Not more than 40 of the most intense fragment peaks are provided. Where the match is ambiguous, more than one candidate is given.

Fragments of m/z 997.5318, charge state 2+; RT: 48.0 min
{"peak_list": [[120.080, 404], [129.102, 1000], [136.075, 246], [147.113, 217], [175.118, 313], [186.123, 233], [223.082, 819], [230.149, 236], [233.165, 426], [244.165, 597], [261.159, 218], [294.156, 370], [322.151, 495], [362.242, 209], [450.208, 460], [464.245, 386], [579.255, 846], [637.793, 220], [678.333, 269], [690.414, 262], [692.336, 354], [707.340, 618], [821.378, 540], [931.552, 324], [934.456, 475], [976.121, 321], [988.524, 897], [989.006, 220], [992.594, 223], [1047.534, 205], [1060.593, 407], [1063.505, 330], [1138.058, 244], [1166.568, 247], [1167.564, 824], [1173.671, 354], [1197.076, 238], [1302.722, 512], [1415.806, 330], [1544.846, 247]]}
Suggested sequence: [+27.9949]-HGVQELEIELQSQLSKK - 85% / anything else - 15%
Chemical formula: C86H144N24O30 | Precursor error: +0.5 ppm | Intensity explained: 60% | Backbone bonds with an ion: 11 of 16 | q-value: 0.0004 | Protein match: Keratin, type I cytoskeletal 9 (KRT9, P35527) | Location: 375-391 | Stretches of unproven order: H1-G2, L10-Q11, S12-L14, S15-K16
Annotated peaks: 129.10 = y1-H2O | 988.52 = prec-H2O^2 | 579.26 = b5 | 223.08 = b2 | 821.38 = b7 | 1302.72 = y11 | 322.15 = b3 | 934.46 = b8 | 450.21 = b4 | 1060.59 = y9 | 294.16 = a3 | 1173.67 = y10 | 692.34 = b6 | 1063.51 = b9 | 1415.81 = y12 | 931.55 = y8 | 690.41 = y6 | 1544.85 = y13 | 989.01 = prec-NH3^2 | 147.11 = y1 | 362.24 = y3

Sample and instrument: The sample is from Mus musculus. Sample details: material: keratinocytes; genotype: Cre-inducible TurboID-MAP3K1 transgenic. Proteins were subjected to digestion with trypsin. The spectra come from Orbitrap Eclipse, and fragmentation was by HCD.